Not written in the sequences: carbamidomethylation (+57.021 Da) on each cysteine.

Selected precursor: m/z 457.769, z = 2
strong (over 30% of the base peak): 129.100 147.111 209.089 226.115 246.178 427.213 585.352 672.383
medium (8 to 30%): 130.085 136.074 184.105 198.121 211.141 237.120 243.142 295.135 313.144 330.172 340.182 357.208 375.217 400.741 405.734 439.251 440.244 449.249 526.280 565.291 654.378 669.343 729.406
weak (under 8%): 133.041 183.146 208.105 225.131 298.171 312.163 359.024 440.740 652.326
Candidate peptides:
1) NKSPIEVK - confident
Modifications: none; Formula: C40H71N11O13; Calculated mass: 913.5233 Da; Matched intensity: 75%; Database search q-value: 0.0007; Stretches of unproven order: P4-I5
Fragment assignments: 129.100 is y1-H2O; 130.085 is y1-NH3; 147.111 is y1; 183.146 is internal PI-CO; 211.141 is internal PI; 225.131 is b2-H2O; 226.115 is b2-NH3; 243.142 is b2; 246.178 is y2; 298.171 is internal SPI; 312.163 is b3-H2O; 313.144 is b3-NH3; 330.172 is b3; 340.182 is internal PIE; 357.208 is y3-H2O; 375.217 is y3; 400.741 is y7(2+); 427.213 is internal SPIE; 439.251 is internal PIEV; 449.249 is p-NH3(2+); 585.352 is y5; 652.326 is b6-NH3; 654.378 is y6-H2O; 669.343 is b6; 672.383 is y6

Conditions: The proteins had been digested by trypsin. These are HCD spectra acquired on Orbitrap Exploris 480.